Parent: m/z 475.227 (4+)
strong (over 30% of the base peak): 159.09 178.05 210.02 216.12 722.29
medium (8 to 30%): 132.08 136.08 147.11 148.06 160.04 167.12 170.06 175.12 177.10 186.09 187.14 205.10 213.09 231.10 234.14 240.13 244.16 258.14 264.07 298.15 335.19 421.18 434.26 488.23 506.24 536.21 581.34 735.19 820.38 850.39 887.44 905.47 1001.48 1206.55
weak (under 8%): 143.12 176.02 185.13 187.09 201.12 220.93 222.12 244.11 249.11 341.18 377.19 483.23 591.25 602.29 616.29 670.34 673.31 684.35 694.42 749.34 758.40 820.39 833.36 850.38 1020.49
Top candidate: FGQGVHHGLSEGWKETE
Est. probability: 99%
Molecular formula: C84H120N24O27
Backbone bonds with an ion: 8 of 16
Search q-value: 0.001
Stretches of unproven order: F1-G2, Q3-G8, L9-S10, K14-E15
Ions assigned: y1 at 148.06, imm. W at 159.09, a2 at 177.10, b2-H2O at 187.09, b2 at 205.10, y2-H2O at 231.10, int(GLS-H2O) at 240.13, y2 at 249.11, int(GLS) at 258.14, y4-H2O at 488.23, y4 at 506.24, y6 at 749.34, b8 at 820.39, b10 at 1020.49, b12 at 1206.55

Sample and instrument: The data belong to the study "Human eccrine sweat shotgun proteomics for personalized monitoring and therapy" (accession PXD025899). The specimen is from Homo sapiens. The sample: material: eccrine sweat; clinical group: healthy. Enzymatic digestion was performed using trypsin. Instrument | Q Exactive Plus. The software merged each recognised isotope cluster into one peak at charge 1.